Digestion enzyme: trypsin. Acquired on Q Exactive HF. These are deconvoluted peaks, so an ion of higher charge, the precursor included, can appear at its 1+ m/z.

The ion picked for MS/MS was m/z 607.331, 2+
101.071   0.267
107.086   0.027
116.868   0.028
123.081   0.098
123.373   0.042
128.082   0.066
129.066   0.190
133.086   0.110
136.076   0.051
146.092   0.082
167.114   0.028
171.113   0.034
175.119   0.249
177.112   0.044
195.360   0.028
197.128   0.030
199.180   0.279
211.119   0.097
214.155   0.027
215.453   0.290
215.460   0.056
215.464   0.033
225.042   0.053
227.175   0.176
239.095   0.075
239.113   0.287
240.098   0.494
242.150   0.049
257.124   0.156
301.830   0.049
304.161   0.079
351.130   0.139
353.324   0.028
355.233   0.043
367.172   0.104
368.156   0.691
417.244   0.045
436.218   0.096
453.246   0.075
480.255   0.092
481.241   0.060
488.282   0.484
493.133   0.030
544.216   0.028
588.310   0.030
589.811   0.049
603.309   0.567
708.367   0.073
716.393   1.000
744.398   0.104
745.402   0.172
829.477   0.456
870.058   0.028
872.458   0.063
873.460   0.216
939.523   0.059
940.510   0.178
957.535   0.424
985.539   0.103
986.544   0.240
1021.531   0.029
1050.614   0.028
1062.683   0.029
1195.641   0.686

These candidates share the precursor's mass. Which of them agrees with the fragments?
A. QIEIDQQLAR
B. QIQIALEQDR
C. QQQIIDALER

Option C. Ion matches (b and y): 2 for A, 2 for B and 9 for C.

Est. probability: 99%
Annotated peaks: a1+ = 101.071, y1+ = 175.119, internal-II-CO = 199.180, internal-QI-CO = 214.155, internal-II = 227.175, b2-H2O+ = 239.113, b2-NH3+ = 240.098, internal-QI = 242.150, b2+ = 257.124, y2+ = 304.161, internal-QII = 355.233, b3-H2O+ = 367.172, b3-NH3+ = 368.156, y3+ = 417.244, b4-H2O+ = 480.255, b4-NH3+ = 481.241, y4+ = 488.282, y5+ = 603.309, b6-H2O+ = 708.367, y6+ = 716.393, y7+ = 829.477, y8-H2O+ = 939.523, y8-NH3+ = 940.510, y8+ = 957.535, b9-H2O+ = 1021.531